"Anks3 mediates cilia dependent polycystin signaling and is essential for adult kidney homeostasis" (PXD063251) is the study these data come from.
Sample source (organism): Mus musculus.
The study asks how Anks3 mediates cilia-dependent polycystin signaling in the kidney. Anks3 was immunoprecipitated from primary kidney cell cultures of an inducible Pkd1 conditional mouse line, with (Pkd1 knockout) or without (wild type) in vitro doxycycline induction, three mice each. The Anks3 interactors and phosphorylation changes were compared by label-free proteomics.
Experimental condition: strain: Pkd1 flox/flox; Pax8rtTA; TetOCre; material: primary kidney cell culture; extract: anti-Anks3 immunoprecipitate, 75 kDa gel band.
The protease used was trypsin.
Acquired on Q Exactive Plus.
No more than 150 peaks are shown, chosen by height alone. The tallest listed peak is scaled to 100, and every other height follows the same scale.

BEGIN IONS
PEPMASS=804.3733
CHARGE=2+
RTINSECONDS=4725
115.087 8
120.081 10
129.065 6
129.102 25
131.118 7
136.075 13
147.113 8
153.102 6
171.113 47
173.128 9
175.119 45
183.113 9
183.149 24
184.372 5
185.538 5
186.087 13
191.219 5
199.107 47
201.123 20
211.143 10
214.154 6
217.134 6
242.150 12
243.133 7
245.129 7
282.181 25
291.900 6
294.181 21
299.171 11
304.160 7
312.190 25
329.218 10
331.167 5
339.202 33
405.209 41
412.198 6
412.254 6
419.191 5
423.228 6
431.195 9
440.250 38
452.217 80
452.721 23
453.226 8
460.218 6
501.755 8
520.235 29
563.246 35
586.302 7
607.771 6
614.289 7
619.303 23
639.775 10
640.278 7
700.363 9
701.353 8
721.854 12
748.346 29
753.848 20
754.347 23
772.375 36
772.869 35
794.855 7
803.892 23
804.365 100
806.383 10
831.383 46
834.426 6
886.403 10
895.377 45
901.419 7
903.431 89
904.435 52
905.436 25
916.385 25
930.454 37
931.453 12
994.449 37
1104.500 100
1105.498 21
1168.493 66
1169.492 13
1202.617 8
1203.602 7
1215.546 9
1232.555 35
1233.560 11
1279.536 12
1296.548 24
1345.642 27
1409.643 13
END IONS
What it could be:
- TPLQC[Propionamide]VM[Oxidation]EVDTER: very likely, 90%
Formula: C65H110N18O25S2; Monoisotopic mass: 1606.7331 Da; Matched intensity: 53%; Bonds covered: 12 of 12; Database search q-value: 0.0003; Organism: Mus musculus; Residues whose order the peaks leave open: none
Peaks accounted for: 171.113 is a2, 175.119 is y1, 199.107 is b2, 294.181 is b3-H2O, 304.160 is y2, 312.190 is b3, 339.202 is int(PLQ), 405.209 is y3, 412.254 is a4, 440.250 is b4, 520.235 is y4, 586.302 is a5, 614.289 is b5, 619.303 is y5, 639.775 is y10-H2O^2, 640.278 is y10-H2O^2 iso1, 721.854 is y12-CH4SO^2, 748.346 is y6, 753.848 is y12^2, 754.347 is y12^2 iso1, 772.375 is precursor-CH4SO^2, 831.383 is y7-CH4SO, 895.377 is y7, 930.454 is y8-CH4SO, 931.453 is y8-CH4SO iso1, 994.449 is y8, 1104.500 is y9-CH4SO, 1105.498 is y9-CH4SO iso1, 1168.493 is y9, 1169.492 is y9 iso1, 1232.555 is y10-CH4SO, 1233.560 is y10-CH4SO iso1, 1279.536 is y10-NH3, 1296.548 is y10, 1345.642 is y11-CH4SO, 1409.643 is y11